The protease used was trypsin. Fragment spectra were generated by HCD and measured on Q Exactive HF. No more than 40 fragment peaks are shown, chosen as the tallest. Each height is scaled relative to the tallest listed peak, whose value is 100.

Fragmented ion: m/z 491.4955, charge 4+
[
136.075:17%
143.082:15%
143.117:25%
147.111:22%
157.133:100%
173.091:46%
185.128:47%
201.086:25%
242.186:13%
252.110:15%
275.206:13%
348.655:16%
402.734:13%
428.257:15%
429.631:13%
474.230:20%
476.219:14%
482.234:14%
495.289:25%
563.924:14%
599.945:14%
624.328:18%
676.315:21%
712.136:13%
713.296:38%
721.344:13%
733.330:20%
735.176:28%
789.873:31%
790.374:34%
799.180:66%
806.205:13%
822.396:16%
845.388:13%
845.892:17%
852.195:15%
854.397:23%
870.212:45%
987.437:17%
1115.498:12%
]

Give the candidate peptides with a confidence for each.
LAAELNHVQESM[+15.9949]EGYKK (prob. 0.99)

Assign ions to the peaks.
a2 (157.133); b2 (185.128); internal-AE-CO (173.091); y13++ 13C (790.374); y13++ (789.873); y4 (495.289); internal-AE (201.086); y14++ (854.397); y1 (147.111); y11++ (676.315); y12++ (733.330); y5 (624.328); y14-NH3++ (845.892); y8 (987.437); imm. Y (136.075); y14-CH4SO++ (822.396); internal-AA (143.082); y14-H2O++ (845.388); y2 (275.206); y9 (1115.498)

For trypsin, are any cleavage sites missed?
The count is 1, after K16.